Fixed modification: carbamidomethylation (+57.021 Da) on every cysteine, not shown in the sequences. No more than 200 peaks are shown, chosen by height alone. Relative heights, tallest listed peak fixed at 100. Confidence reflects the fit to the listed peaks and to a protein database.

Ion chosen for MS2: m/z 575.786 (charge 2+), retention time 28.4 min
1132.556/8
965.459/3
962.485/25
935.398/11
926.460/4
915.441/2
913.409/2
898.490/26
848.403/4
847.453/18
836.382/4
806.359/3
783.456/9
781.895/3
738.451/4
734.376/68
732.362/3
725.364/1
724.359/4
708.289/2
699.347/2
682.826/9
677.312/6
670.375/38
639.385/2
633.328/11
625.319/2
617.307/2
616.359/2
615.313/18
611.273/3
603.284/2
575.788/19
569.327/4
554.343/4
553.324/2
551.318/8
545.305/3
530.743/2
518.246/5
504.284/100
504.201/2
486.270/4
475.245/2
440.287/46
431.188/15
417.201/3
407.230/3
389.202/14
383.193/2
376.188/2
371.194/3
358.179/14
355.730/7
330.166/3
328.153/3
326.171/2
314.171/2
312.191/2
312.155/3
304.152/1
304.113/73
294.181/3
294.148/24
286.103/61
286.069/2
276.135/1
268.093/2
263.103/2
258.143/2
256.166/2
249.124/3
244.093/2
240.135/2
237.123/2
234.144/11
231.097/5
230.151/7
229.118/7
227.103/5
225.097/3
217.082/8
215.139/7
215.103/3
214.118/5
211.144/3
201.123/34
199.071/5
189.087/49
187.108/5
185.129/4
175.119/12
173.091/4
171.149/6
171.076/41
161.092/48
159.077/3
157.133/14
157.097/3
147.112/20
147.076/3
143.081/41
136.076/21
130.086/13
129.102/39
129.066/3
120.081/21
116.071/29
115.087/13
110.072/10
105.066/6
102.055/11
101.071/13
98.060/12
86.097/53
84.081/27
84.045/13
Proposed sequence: STDITEPLM(ox)K - very strong
Mods: oxidation on M9
Formula: C48H83N11O19S
Backbone bonds with an ion: 8 of 9
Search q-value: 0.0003
Protein match: Saccharopine dehydrogenase [NADP(+), L-glutamate-forming] (SMACR_02595, A0A8S9A061)
Protein positions: 415-424
Protein's organism: Sordaria macrospora
Neutral mass: 1149.557 Da
Interpreted peaks: imm E-H2O (84.045), imm K-NH3 (84.081), imm L/I (86.097), imm E (102.055), y1-H2O (129.102), y1-NH3 (130.086), y1 (147.112), a2 (161.092), b2-H2O (171.076), b2 (189.087), internal-TD-H2O (199.071), internal-DI-CO (201.123), internal-PL (211.144), internal-IT (215.139), internal-TD (217.082), internal-EP (227.103), internal-DI (229.118), y2-CH4SO (230.151), internal-TE (231.097), b3-H2O (286.103), y2 (294.148), b3 (304.113), internal-TDI-H2O (312.155), internal-TEP (328.153), internal-TDI (330.166), internal-PLM(ox) (358.179), a4 (389.202), y3 (407.230), b4 (417.201), y4-CH4SO (440.287), y4-H2O (486.270), y4 (504.284), b5 (518.246), y5-CH4SO (569.327), prec²⁺ (575.788), y5-H2O (615.313), y5 (633.328), y6-CH4SO (670.375), y6 (734.376), y7-CH4SO (783.456), y7 (847.453), y8-CH4SO (898.490), y8 (962.485)

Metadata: Taxonomy: Sordaria macrospora. The sample: strain: R19027 (wild type); genotype: wild type; genome: PRJNA391581; material: mycelium; time: 7 days; medium: BMM liquid medium; method: trypsin digestion, pH 8. Enzymatic digestion was performed using trypsin.